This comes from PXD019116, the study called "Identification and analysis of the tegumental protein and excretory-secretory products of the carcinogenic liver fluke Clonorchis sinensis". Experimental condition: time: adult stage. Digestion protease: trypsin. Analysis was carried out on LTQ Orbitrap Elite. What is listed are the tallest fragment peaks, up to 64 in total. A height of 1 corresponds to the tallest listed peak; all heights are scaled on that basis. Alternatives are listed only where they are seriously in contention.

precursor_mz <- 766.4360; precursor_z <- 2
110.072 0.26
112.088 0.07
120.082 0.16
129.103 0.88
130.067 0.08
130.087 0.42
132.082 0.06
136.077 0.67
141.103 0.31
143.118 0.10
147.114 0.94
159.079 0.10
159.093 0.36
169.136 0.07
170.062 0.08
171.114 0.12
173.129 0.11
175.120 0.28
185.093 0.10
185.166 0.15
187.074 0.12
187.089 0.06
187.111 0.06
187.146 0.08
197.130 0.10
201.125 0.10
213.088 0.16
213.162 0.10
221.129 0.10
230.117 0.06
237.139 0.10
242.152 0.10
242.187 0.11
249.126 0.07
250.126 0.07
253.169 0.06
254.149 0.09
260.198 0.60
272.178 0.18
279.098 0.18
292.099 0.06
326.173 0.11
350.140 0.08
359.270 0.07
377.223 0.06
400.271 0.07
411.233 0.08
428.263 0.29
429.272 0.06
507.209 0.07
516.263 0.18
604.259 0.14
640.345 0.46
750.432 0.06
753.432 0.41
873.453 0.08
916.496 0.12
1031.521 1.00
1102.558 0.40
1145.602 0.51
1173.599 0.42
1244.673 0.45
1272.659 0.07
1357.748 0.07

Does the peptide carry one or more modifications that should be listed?
Negative.

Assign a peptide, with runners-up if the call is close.
GTLRPDLYDAAVLK 0.99

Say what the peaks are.
112.09 = imm R-NH3, 129.10 = y1-H2O, 130.09 = y1-NH3, 136.08 = imm Y, 143.12 = AV-CO internal, 147.11 = y1, 159.08 = b2, 171.11 = AV internal, 185.09 = PD-CO internal, 185.17 = VL-CO internal, 187.07 = DA internal, 213.09 = PD internal, 213.16 = VL internal, 242.15 = AAV internal, 242.19 = y2-H2O, 254.15 = b3-H2O, 260.20 = y2, 279.10 = YD internal, 326.17 = PDL internal, 359.27 = y3, 377.22 = b7^2, 400.27 = a4, 411.23 = b4-NH3, 428.26 = b4, 507.21 = DLYD internal, 516.26 = b9^2, 640.35 = b6, 753.43 = b7, 916.50 = b8, 1031.52 = b9, 1102.56 = b10, 1145.60 = a11, 1173.60 = b11, 1244.67 = a12, 1272.66 = b12

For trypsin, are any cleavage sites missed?
None were missed.

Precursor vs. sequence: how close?
The calculated m/z comes out at 766.4276, for an error of +11.0 ppm.

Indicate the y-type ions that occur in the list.
y1, y2 and y3.